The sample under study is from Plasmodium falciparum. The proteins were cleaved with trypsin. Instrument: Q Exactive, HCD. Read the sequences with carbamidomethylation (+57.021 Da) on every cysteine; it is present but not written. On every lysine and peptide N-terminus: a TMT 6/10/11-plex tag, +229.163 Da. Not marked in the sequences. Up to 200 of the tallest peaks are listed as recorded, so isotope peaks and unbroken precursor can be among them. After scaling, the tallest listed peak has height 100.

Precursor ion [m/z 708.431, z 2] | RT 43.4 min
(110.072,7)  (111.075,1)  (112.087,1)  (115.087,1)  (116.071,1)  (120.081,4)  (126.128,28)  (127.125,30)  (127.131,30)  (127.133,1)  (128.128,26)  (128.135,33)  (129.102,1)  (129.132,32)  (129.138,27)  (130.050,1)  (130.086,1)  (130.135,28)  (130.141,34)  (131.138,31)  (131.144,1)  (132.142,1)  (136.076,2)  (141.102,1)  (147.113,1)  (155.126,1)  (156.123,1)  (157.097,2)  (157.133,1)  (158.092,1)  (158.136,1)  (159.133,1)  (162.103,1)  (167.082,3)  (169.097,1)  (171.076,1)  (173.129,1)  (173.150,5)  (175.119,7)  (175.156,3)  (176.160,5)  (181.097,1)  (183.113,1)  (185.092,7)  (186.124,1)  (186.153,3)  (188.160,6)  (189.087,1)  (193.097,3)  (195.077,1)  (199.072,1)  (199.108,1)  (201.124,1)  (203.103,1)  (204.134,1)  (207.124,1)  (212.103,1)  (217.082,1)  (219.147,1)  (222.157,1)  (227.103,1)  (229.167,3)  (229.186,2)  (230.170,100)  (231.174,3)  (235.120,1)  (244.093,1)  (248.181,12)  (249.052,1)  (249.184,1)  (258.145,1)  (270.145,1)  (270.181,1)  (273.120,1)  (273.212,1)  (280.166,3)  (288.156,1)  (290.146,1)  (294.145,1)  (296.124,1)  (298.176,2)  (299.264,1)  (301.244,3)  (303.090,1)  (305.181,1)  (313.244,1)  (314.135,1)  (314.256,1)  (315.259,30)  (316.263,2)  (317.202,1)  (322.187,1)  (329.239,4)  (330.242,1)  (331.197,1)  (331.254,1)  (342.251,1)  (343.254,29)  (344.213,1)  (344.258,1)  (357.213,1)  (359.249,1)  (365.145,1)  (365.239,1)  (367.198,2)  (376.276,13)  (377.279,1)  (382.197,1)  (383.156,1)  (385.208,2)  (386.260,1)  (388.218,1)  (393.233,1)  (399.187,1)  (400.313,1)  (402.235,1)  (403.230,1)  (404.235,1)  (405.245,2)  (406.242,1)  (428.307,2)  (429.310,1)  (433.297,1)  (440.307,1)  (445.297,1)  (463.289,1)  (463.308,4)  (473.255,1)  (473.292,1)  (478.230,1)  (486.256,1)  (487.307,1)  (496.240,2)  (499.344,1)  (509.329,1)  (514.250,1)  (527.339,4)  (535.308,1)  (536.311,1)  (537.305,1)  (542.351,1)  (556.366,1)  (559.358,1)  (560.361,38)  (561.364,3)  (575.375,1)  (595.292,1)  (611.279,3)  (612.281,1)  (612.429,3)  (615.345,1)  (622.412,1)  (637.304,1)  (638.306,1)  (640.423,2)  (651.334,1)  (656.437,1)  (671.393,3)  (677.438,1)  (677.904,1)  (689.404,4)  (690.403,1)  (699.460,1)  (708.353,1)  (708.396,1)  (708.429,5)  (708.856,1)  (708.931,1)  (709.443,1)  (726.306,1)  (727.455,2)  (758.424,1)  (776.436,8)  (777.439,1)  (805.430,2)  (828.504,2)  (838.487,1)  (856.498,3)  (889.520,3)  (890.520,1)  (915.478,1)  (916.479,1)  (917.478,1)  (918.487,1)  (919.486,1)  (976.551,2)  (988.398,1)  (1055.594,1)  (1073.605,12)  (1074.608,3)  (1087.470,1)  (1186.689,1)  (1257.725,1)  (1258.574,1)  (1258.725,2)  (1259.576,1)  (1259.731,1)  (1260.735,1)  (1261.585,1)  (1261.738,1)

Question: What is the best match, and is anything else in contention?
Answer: LPSISEPSK (confidence 0.99)

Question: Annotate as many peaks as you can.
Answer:
376.276 → y1
463.308 → y2
560.361 → y3
689.404 → y4
776.436 → y5
889.520 → y6
976.551 → y7
1073.605 → y8
537.305 → y8++
343.254 → b1
440.307 → b2
527.339 → b3
640.423 → b4
727.455 → b5
856.498 → b6
359.249 → y1-NH3
445.297 → y2-H2O
542.351 → y3-H2O
671.393 → y4-H2O
758.424 → y5-H2O
1055.594 → y8-H2O
509.329 → b3-H2O
622.412 → b4-H2O
838.487 → b6-H2O
315.259 → a1
499.344 → a3
612.429 → a4
699.460 → a5
828.504 → a6
708.429 → p++
157.097 → int. PS-CO
167.082 → int. PS-H2O
173.129 → int. SI-CO
183.113 → int. SI-H2O
185.092 → int. PS
189.087 → int. SE-CO
199.072 → int. SE-H2O
199.108 → int. EP-CO
201.124 → int. SI
217.082 → int. SE
227.103 → int. EP
270.145 → int. SIS-H2O
280.166 → int. PSI-H2O
288.156 → int. SIS
296.124 → int. SEP-H2O
298.176 → int. PSI
314.135 → int. SEP
385.208 → int. PSIS
514.250 → int. PSISE
230.170 → whole tag
126.128 → tag reporter
127.125 → tag reporter
127.131 → tag reporter
127.133 → tag reporter
128.128 → tag reporter
128.135 → tag reporter
129.132 → tag reporter
129.138 → tag reporter
130.135 → tag reporter
130.141 → tag reporter
131.138 → tag reporter
131.144 → tag reporter
132.142 → tag reporter 13C
231.174 → whole tag 13C
316.263 → a1 13C
344.258 → b1 13C
377.279 → y1 13C
561.364 → y3 13C
690.403 → y4 13C
708.931 → p++ 13C
777.439 → y5 13C
890.520 → y6 13C
1074.608 → y8 13C

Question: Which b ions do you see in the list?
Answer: b1, b2, b3, b4, b5 and b6.

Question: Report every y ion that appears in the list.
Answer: y1, y2, y3, y4, y5, y6, y7 and y8.

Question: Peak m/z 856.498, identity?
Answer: m/z 856.498 is due to b6, that is, the first 6 residues (LPSISE), charge 1+.